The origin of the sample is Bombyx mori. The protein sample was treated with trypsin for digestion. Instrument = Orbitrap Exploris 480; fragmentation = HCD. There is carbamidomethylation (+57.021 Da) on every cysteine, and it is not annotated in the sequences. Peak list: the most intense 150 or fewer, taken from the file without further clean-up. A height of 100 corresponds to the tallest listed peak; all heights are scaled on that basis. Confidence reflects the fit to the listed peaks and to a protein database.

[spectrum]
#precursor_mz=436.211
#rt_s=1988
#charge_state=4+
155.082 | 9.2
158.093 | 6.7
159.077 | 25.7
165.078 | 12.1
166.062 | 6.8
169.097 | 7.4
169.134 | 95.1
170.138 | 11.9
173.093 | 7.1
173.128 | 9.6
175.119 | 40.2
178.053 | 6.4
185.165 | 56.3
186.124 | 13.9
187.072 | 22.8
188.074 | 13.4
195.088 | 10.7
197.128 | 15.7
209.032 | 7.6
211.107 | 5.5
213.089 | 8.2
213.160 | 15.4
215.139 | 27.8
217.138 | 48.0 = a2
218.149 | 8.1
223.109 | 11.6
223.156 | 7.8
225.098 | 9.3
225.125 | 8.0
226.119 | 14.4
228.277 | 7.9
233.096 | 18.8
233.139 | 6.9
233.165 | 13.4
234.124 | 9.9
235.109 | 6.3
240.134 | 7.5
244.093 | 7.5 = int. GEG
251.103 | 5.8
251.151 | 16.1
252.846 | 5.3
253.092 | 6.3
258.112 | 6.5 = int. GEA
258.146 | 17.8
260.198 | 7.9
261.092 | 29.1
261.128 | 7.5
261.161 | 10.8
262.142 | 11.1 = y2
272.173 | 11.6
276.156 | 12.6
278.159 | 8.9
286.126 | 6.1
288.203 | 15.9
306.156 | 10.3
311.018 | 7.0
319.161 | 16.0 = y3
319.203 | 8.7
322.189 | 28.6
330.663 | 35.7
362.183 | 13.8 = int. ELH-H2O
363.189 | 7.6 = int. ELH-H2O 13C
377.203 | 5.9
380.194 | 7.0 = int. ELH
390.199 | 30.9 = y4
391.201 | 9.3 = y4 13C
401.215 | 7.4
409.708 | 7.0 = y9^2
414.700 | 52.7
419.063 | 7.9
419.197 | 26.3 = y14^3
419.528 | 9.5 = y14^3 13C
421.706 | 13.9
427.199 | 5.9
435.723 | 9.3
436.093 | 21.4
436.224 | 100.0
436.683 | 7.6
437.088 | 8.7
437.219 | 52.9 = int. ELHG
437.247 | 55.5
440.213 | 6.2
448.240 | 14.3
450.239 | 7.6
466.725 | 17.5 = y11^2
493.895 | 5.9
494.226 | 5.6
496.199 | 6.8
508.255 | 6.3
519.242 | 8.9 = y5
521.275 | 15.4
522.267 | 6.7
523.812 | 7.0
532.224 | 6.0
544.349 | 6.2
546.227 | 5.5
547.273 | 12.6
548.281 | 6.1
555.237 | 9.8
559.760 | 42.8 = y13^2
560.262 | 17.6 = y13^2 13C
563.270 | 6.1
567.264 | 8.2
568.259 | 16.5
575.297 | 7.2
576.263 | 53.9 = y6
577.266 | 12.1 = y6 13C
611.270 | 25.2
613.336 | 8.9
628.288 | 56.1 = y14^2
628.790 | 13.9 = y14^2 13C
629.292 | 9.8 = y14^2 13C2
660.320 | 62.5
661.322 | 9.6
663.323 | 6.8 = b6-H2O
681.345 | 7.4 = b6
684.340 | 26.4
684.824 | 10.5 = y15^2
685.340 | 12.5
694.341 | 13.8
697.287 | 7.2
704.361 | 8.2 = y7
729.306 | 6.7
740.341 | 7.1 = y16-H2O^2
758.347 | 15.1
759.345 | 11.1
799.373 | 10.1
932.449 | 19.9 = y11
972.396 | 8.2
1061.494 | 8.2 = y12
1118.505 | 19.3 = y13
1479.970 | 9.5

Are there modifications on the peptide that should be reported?
No reportable modification.

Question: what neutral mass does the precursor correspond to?
1740.815 Da, obtained as 4 × (m/z − 1.00728).

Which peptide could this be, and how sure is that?
LMELHGEGGGGKGEAGDK
Confidence in the match: near certain

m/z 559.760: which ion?
m/z 559.760 = y13^2; the last 13 residues (GEGGGGKGEAGDK), charge 2+.

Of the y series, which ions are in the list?
y2, y3, y4, y5, y6, y7, y9, y11, y12, y13, y14 and y15.

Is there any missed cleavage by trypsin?
Missed after K12; count 1.

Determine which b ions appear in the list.
b6.